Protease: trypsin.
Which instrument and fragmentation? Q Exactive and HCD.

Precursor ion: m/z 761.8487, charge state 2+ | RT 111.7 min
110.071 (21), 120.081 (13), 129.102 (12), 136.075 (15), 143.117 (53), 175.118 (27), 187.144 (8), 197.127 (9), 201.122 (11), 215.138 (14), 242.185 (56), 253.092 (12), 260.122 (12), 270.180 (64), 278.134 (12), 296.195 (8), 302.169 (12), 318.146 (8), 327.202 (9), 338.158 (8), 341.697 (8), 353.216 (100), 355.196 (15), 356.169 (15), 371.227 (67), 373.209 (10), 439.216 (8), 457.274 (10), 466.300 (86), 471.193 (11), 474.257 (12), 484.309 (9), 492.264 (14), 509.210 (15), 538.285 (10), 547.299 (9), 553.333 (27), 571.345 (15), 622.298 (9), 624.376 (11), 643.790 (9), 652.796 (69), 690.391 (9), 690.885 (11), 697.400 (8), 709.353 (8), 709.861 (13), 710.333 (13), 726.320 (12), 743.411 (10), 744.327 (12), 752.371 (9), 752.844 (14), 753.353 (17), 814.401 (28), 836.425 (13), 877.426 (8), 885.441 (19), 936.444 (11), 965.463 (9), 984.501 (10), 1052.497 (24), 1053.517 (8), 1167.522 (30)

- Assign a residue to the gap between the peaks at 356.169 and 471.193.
  A difference of 115.024 is observed; it matches aspartate (D), residue mass 115.027.

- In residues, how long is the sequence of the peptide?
  13 residues.

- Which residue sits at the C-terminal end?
  Arginine, written R.

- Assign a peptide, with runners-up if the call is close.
  AFHDSETLLSSC[Carbamidomethyl]R
P(correct): 0.99

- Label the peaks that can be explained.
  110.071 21 immonium H
120.081 13 immonium F
129.102 12 n/a
136.075 15 n/a
143.117 53 n/a
175.118 27 y1
187.144 8 n/a
197.127 9 n/a
201.122 11 n/a
215.138 14 n/a
242.185 56 n/a
253.092 12 n/a
260.122 12 n/a
270.180 64 n/a
278.134 12 n/a
296.195 8 n/a
302.169 12 n/a
318.146 8 n/a
327.202 9 n/a
338.158 8 b3-H2O
341.697 8 n/a
353.216 100 n/a
355.196 15 n/a
356.169 15 b3
371.227 67 n/a
373.209 10 n/a
439.216 8 n/a
457.274 10 n/a
466.300 86 n/a
471.193 11 b4
474.257 12 n/a
484.309 9 n/a
492.264 14 n/a
509.210 15 y4
538.285 10 n/a
547.299 9 n/a
553.333 27 n/a
571.345 15 n/a
622.298 9 y5
624.376 11 n/a
643.790 9 y11-H2O++
652.796 69 y11++
690.391 9 n/a
690.885 11 n/a
697.400 8 n/a
709.353 8 n/a
709.861 13 n/a
710.333 13 n/a
726.320 12 y12++
743.411 10 n/a
744.327 12 n/a
752.371 9 n/a
752.844 14 p-H2O++
753.353 17 p-H2O++ M+1
814.401 28 n/a
836.425 13 y7
877.426 8 n/a
885.441 19 n/a
936.444 11 n/a
965.463 9 y8
984.501 10 n/a
1052.497 24 y9
1053.517 8 n/a
1167.522 30 y10

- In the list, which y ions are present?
  y1, y4, y5, y7, y8, y9, y10, y11 and y12.